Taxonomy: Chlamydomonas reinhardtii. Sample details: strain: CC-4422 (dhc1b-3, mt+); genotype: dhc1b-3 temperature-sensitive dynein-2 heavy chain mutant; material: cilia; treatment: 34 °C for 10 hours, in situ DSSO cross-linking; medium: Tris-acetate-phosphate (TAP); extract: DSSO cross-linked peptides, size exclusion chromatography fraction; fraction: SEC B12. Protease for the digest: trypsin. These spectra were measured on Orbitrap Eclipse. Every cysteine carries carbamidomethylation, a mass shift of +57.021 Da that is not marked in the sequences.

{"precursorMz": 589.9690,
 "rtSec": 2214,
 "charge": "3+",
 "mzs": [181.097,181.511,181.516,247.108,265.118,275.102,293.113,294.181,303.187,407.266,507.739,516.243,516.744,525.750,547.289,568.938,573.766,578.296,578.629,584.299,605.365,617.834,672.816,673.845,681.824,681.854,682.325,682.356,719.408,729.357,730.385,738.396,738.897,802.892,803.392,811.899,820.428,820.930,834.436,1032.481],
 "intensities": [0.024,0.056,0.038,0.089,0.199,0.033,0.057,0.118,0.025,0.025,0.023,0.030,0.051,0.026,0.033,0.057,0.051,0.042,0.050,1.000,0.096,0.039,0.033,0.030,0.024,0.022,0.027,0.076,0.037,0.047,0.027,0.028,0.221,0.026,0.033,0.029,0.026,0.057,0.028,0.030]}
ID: EYLERDKDNPTLFK (99%)
Modified residues: none
Elemental formula: C79H122N20O26
Calculated monoisotopic mass: 1766.8839 Da
Intensity explained: 24%
Backbone bonds with an ion: 7 of 13
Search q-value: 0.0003
Organism: Chlamydomonas reinhardtii
Neutral mass: 1766.885 Da
Order taken from the database: E1-Y2, E4-K7, P10-T11, F13-K14
Fragment assignments: 265.118 is a2, 275.102 is b2-18, 293.113 is b2, 294.181 is y2, 303.187 is y5(2+), 407.266 is y3, 516.243 is b8-18(2+), 605.365 is y5, 681.854 is y11(2+), 719.408 is y6, 738.396 is y12(2+), 834.436 is y7